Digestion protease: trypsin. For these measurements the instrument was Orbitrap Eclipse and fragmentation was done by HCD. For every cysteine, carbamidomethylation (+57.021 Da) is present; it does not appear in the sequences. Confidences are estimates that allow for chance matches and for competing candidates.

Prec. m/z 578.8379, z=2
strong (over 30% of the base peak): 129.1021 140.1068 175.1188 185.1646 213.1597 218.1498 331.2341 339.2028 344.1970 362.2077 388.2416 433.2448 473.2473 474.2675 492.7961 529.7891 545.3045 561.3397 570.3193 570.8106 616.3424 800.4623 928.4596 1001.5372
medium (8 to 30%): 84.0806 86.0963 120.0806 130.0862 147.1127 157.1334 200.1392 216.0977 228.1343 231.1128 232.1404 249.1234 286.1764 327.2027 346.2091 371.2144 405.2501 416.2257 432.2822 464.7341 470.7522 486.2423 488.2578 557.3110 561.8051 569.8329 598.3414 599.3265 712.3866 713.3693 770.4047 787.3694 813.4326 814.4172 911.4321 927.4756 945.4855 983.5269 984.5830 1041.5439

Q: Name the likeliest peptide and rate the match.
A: ATK[+56.0262]K[+56.0262]AAGAGAAK (90%)

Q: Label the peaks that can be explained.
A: {"imm K-NH3": 84.0806, "y1-H2O": 129.1021, "y1-NH3": 130.0862, "y1": 147.1127, "y2-H2O": 200.1392, "y2": 218.1498, "internal K[+56.0262]AA": 327.2027, "b3-H2O": 339.2028, "y4": 346.2091, "b7-NH3++": 362.2077, "y6": 474.2675, "y10++": 492.7961, "y7": 545.3045, "prec-H2O++": 569.8329, "prec-NH3++": 570.3193, "y8": 616.3424, "y9": 800.4623, "y10": 984.5830}

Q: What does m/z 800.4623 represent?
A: m/z 800.4623 is due to y9, that is, the last 9 residues (KAAGAGAAK), charge 1+.

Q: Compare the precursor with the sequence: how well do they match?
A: By calculation the m/z is 578.8379, which means an error of +0.1 ppm.

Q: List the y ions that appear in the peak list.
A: y1, y2, y4, y6, y7, y8, y9 and y10.